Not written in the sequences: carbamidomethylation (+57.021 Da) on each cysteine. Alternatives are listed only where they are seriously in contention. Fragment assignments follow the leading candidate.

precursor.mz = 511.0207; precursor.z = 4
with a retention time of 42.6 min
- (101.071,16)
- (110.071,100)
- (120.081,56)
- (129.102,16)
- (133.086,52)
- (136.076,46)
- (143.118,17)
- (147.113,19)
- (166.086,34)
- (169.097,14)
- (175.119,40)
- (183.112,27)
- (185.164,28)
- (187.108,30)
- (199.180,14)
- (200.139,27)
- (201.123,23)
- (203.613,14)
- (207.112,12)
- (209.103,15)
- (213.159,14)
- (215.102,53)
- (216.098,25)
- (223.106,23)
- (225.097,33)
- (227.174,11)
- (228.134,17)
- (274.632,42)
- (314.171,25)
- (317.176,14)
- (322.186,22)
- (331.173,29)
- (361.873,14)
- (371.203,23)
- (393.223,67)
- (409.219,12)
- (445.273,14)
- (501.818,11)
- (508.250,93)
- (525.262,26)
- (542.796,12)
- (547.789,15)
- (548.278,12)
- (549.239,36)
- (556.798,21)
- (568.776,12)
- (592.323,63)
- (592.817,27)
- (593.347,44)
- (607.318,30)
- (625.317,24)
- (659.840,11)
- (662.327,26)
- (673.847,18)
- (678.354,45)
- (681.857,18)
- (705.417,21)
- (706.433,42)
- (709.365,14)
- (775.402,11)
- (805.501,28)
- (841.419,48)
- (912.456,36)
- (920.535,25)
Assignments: 175.119 -> y1 +R, 322.186 -> y2 +F, 393.223 -> y3 +A, 508.250 -> y4 +D, 607.318 -> y5 +V, 678.354 -> y6 +A, 841.419 -> y7 +Y, 912.456 -> y8 +A, 525.262 -> y9^2 +H, 568.776 -> y10^2 +S, 625.317 -> y11^2 +L, 681.857 -> y12^2 +L, 228.134 -> b2 +QV, 549.239 -> b5-17, 274.632 -> b5-18^2, 662.327 -> b6-17, 331.173 -> b6-18^2, 775.402 -> b7-17, 556.798 -> b10-17^2, 673.847 -> b12-17^2, 709.365 -> b13-17^2, 101.071 -> a1, 200.139 -> a2, 169.097 -> int VS-18, 183.112 -> int LS-18, 187.108 -> int VS, 199.180 -> int LL-28, 201.123 -> int LS, 209.103 -> int HA, 215.102 -> int VD, 225.097 -> int SH, 227.174 -> int LL, 409.219 -> int LSHA, 110.071 -> immonium H, 120.081 -> immonium F, 136.076 -> immonium Y
Candidate peptides:
  QVSHNLLLSHAYAVDAFR - 99%
Modified residues: none | Elemental formula: C92H141N27O26 | Explained intensity: 64% | Peptide ends: one end was not made by the enzyme

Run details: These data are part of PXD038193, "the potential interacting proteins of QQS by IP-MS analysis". The sample derives from Arabidopsis thaliana. Conditions of this sample: material: anthers; time: flower stage 12-15; genotype: QQS overexpression (35S:QQS-GFP); extract: anti-GFP immunoprecipitation. enzyme=trypsin. Acquisition details: instrument LTQ, fragmentation HCD.